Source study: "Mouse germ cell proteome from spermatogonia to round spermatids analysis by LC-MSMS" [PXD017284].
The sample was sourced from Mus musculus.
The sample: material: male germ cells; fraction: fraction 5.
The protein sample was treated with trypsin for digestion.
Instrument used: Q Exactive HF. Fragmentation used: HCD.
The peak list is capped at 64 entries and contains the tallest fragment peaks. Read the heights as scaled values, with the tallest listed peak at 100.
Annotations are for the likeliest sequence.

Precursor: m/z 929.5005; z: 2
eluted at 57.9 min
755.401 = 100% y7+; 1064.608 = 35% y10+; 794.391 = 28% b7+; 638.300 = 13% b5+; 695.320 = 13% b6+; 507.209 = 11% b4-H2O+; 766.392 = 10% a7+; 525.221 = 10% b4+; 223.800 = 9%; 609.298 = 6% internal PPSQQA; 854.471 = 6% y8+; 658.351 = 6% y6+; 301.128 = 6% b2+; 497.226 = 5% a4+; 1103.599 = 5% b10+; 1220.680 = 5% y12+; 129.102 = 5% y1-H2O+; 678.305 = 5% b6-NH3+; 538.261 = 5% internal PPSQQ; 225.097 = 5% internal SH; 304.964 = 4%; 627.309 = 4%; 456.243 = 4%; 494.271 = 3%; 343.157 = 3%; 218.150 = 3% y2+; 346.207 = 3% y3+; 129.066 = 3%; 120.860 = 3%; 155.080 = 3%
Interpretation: NWSHLGVPIVPPSQQAK (prob. 99%)
PTMs: none
Calculated mass: 1856.9897 Da
Explained intensity: 89%
Cleavages seen: 10 of 16
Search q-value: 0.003
Protein: Syntaxin-binding protein 3 (Stxbp3, Q60770)
Organism: Mus musculus